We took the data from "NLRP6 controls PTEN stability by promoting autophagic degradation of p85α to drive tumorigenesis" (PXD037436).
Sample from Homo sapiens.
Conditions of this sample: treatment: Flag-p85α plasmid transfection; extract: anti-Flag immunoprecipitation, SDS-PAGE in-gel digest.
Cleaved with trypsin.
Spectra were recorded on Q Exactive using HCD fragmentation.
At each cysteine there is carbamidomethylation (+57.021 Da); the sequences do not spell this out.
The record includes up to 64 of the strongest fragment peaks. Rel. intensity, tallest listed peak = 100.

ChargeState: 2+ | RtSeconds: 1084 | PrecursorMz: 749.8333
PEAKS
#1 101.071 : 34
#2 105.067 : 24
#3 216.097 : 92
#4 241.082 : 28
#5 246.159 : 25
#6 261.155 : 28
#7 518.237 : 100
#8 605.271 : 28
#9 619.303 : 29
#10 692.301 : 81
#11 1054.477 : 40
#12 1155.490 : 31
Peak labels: y4 = 518.237 | b2 = 216.097 | y6 = 692.301 | imm Q = 101.071 | y2 = 261.155 | y5 = 605.271
Peptide call: SQQTSFQSSPCNK - almost certain
Precursor error: +0.2 ppm; Explained intensity: 67%; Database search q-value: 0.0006; From protein: Transcriptional repressor NF-X1 (NFX1, Q12986); Position in protein: 82-94; Organism: Homo sapiens; Residues the ladder does not order: S1-Q2, Q3-Q7, P10-C11, N12-K13